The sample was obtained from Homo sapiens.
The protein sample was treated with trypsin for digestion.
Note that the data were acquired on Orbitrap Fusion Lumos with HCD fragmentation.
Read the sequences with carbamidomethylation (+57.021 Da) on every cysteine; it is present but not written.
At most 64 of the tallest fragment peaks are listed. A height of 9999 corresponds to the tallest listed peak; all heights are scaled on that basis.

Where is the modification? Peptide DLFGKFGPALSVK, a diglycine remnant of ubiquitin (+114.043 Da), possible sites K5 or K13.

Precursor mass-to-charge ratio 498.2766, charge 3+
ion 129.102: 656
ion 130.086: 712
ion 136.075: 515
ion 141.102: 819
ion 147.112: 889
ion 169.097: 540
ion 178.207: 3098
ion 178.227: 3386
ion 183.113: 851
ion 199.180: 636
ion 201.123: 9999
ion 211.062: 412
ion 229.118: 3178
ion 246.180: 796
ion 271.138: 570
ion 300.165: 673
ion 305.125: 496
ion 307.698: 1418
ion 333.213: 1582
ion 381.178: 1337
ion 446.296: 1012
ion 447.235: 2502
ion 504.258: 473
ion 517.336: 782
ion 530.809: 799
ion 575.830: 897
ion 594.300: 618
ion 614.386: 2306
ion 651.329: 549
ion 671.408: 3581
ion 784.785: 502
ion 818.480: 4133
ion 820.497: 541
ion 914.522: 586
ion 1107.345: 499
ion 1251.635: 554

The peptide is DLFGK[GG]FGPALSVK, with the modification on K5. The evidence from y6 at 614.386, y7 at 671.408 and y8 at 818.480 fits K5 and not K13.

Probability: 99%
Marked peaks: 129.10 y1-H2O, 130.09 y1-NH3, 141.10 PA-CO internal, 147.11 y1, 169.10 PA internal, 201.12 a2, 229.12 b2, 246.18 y2, 300.17 GK[GG] internal, 307.70 y6(2+), 333.21 y3, 446.30 y4, 447.24 FGK[GG] internal, 504.26 GK[GG]FG internal, 517.34 y5, 530.81 y9(2+), 594.30 FGK[GG]F internal, 614.39 y6, 671.41 y7, 818.48 y8